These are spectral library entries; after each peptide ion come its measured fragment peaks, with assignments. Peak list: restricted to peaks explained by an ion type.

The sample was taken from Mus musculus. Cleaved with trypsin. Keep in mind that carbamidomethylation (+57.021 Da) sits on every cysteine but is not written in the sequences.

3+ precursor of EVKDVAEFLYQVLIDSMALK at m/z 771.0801
mz 101.071 abund 11 Imm-Q
mz 102.055 abund 6 a1
mz 120.081 abund 69 Imm-F
mz 129.102 abund 23 y1-18
mz 130.087 abund 5 y1-17
mz 136.076 abund 100 Imm-Y
mz 143.118 abund 5 int. VA-28
mz 147.113 abund 15 y1
mz 171.112 abund 6 int. VA
mz 185.165 abund 5 int. VL-28
mz 199.180 abund 6 int. LI-28
mz 200.139 abund 5 int. QV-28
mz 201.087 abund 6 int. AE
mz 201.122 abund 7 a2
mz 213.160 abund 5 int. VL
mz 227.175 abund 4 int. LI
mz 228.133 abund 7 int. QV
mz 229.118 abund 4 b2
mz 233.165 abund 6 int. FL-28
mz 260.197 abund 10 y2
mz 261.159 abund 6 int. FL
mz 290.115 abund 5 int. SMA
mz 292.129 abund 35 int. YQ
mz 331.233 abund 13 y3
mz 334.106 abund 4 int. DSM
mz 348.154 abund 4 int. AEF
mz 391.198 abund 6 int. YQV
mz 405.144 abund 12 int. DSMA
mz 405.213 abund 5 int. LYQ
mz 450.727 abund 4 b8-18^2
mz 454.230 abund 6 b4-18
mz 459.731 abund 6 b8^2
mz 462.275 abund 7 y4
mz 472.237 abund 4 b4
mz 504.282 abund 3 int. LYQV
mz 516.271 abund 7 b9^2
mz 549.307 abund 24 y5
mz 553.295 abund 5 b5-18
mz 571.307 abund 6 b5
mz 642.349 abund 5 b6
mz 664.333 abund 33 y6
mz 753.372 abund 11 b7-18
mz 777.416 abund 47 y7
mz 890.500 abund 66 y8
mz 900.449 abund 13 b8-18
mz 918.456 abund 30 b8
mz 989.570 abund 36 y9
mz 1003.543 abund 4 a9
mz 1013.530 abund 12 b9-18
mz 1031.539 abund 30 b9
mz 1100.604 abund 13 y10-17
mz 1117.625 abund 13 y10
mz 1194.600 abund 8 b10
mz 1280.693 abund 12 y11
mz 1322.663 abund 5 b11
Est. probability: 99%

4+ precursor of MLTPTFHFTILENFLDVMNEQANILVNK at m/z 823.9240
mz 101.071 abund 6 Imm-Q
mz 104.053 abund 44 Imm-M
mz 120.081 abund 79 Imm-F
mz 129.102 abund 23 y1-18
mz 130.086 abund 11 y1-17
mz 147.112 abund 20 y1
mz 201.123 abund 13 int. LD-28
mz 215.139 abund 11 int. LT
mz 216.098 abund 8 int. EN-28
mz 217.137 abund 100 a2
mz 226.082 abund 10 int. EN-18
mz 227.175 abund 7 int. IL
mz 228.133 abund 8 int. NI
mz 229.118 abund 12 int. LD
mz 234.123 abund 11 int. NF-28
mz 243.136 abund 8 int. LE
mz 244.093 abund 17 int. EN
mz 244.127 abund 13 y2-17
mz 245.131 abund 53 b2
mz 246.092 abund 11 int. MN
mz 261.156 abund 80 y2
mz 262.118 abund 10 int. NF
mz 299.171 abund 9 int. ANI
mz 346.180 abund 33 b3
mz 357.176 abund 13 int. LEN
mz 360.224 abund 39 y3
mz 372.152 abund 6 int. NEQ
mz 375.133 abund 10 int. MNE
mz 376.184 abund 15 int. FLD
mz 473.308 abund 50 y4
mz 490.226 abund 13 int. NFLD
mz 504.245 abund 7 int. LENF
mz 586.392 abund 10 y5
mz 595.308 abund 7 b10^2
mz 700.437 abund 20 y6
mz 707.364 abund 7 b12-18^2
mz 716.363 abund 11 b12^2
mz 731.346 abund 10 int. PTFHFT
mz 764.384 abund 8 b13-18^2
mz 771.470 abund 36 y7
mz 773.380 abund 12 b13^2
mz 837.919 abund 7 b14-18^2
mz 846.925 abund 11 b14^2
mz 847.428 abund 17 b14^2 M+1
mz 882.497 abund 8 y8-17
mz 894.456 abund 7 b15-18^2
mz 899.534 abund 21 y8
mz 1010.551 abund 6 y9-18
mz 1028.583 abund 15 y9
mz 1076.521 abund 14 b9
mz 1125.585 abund 10 y10-17
mz 1142.612 abund 28 y10
mz 1171.595 abund 10 b10-18
mz 1189.606 abund 17 b10
mz 1273.656 abund 18 y11
mz 1302.677 abund 17 b11
mz 1431.741 abund 14 b12
mz 1487.740 abund 8 y13
mz 1545.764 abund 8 b13
Est. probability: 99%